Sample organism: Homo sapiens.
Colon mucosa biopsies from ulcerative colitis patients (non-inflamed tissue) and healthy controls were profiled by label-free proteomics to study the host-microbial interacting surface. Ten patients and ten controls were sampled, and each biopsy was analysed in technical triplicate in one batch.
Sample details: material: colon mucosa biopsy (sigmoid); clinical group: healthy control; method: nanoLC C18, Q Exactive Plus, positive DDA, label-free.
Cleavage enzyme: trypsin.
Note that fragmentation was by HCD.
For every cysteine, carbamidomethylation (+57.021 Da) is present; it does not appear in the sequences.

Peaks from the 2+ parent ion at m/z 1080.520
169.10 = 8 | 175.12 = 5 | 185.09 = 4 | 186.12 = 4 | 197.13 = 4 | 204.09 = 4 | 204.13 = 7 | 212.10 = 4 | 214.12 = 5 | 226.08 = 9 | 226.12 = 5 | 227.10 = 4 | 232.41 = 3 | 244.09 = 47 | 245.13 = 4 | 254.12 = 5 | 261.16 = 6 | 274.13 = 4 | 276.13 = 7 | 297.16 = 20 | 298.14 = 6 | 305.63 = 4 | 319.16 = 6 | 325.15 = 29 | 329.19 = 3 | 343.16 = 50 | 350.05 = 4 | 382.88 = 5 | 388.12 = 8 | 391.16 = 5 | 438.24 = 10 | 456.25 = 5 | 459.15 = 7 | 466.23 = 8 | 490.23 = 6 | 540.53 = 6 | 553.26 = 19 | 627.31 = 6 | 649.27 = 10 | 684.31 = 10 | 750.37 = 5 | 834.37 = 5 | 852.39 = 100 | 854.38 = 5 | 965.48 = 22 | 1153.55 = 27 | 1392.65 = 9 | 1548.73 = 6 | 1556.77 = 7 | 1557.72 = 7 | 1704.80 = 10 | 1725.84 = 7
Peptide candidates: {"ENVIFFQQGMLPAMSFDGK via the M+1 peak": "60%", "ENVIFFQ[Deamidated]QGMLPAMSFDGK": "15%", "ENVIFFQQ[Deamidated]GMLPAMSFDGK": "15%"}
Taxon: Homo sapiens; Neutral mass: 2159.025 Da (M+1 peak)
Marked peaks for the leading candidate:
| m/z | ion |
|---|---|
| 852.39 | y8 |
| 343.16 | b3 |
| 244.09 | b2 |
| 325.15 | b3-H2O |
| 1153.55 | y11 |
| 965.48 | y9 |
| 553.26 | y5 |
| 684.31 | y6 |
| 649.27 | int(PAMSFD) |
| 438.24 | b4-H2O |
| 1392.65 | y13-NH3 |
| 226.08 | b2-H2O |
| 466.23 | y4 |
| 169.10 | int(PA) |
| 204.13 | y2 |
| 276.13 | int(FQ) |
| 261.16 | int(IF) |
| 319.16 | y3 |
| 456.25 | b4 |
| 750.37 | b6 |
| 834.37 | y8-H2O |
| 214.12 | int(NV) |
| 186.12 | y2-H2O |
| 245.13 | int(ML) |